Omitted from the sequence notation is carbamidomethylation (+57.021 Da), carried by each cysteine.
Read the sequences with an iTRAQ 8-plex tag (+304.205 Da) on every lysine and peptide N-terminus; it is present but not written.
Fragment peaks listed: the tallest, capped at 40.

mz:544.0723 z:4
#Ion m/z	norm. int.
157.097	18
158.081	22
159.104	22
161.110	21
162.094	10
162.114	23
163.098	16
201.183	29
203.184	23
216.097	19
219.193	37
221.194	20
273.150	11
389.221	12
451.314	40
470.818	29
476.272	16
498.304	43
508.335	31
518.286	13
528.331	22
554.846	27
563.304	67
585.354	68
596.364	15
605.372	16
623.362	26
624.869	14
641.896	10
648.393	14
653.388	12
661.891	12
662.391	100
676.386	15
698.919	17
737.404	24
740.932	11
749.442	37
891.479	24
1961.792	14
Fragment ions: 451.314 y1; 470.818 y3^2; 476.272 b2; 528.331 y4^2; 563.304 b3; 585.354 y5^2; 641.896 y6^2; 648.393 a4; 676.386 b4; 698.919 y7^2; 740.932 y8-NH3^2; 749.442 y8^2; 891.479 b6
ID: GNSITNINDGKK [99%]
PTMs: only the fixed ones | Chemical formula: C72[13C]21H161N26[15N]3O29 | Theoretical neutral mass: 2172.2631 Da | Precursor mass error: -1.4 ppm | Matched intensity: 37% | Bonds covered: 9 of 11 | Neutral mass: 2172.260 Da | Residues whose order the peaks leave open: G1-N2, G10-K11

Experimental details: The biological material was derived from Phaeodactylum tricornutum. Conditions of this sample: material: cells; fraction: fraction 3. Spectra were acquired on LTQ Orbitrap Velos.